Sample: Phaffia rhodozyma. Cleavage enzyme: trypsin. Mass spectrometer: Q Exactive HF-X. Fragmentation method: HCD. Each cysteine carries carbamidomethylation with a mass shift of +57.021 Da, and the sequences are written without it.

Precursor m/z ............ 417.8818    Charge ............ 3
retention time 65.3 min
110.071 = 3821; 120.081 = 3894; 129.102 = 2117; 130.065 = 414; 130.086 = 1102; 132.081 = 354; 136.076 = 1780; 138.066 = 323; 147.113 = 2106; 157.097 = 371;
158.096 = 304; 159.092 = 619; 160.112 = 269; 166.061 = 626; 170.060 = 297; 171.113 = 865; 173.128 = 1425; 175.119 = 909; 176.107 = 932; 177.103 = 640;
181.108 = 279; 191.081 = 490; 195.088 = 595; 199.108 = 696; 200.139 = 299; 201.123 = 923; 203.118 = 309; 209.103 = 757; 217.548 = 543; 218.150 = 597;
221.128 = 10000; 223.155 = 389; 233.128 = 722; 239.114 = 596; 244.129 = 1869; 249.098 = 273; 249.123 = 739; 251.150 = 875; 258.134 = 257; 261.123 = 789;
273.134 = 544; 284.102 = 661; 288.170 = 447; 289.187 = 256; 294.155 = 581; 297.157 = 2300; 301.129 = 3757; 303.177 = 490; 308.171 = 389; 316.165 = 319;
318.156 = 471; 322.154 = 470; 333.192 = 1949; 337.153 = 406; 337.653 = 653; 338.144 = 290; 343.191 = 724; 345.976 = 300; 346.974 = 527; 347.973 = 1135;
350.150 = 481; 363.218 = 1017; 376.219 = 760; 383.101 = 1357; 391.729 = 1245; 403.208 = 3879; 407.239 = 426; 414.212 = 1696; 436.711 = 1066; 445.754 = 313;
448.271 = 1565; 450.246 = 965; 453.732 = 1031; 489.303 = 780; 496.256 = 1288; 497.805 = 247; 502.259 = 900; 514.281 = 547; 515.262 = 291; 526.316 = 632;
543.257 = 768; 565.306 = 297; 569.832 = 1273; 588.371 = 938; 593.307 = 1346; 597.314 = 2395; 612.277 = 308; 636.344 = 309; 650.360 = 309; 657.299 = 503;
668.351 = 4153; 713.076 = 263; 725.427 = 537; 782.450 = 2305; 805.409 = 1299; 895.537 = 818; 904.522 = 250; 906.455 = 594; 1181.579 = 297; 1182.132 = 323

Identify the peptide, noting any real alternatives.
TFPTHAFFQR
Certainty: 0.99

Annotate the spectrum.
175.119: y1, 303.177: y2, 450.246: y3, 597.314: y4, 668.351: y5, 805.409: y6, 403.208: y6²⁺, 906.455: y7, 453.732: y7²⁺, 502.259: y8²⁺, 249.123: b2, 221.128: a2, 110.071: immonium H, 120.081: immonium F

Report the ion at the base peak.
m/z 221.128: a2, the first 2 residues (TF), charge 1+, minus CO.

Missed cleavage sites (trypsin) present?
Missed cleavages: none.

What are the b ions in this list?
b2.

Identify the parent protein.
GTPase-activating protein GYP5 (A0A0F7SMD7), residues 411 to 420.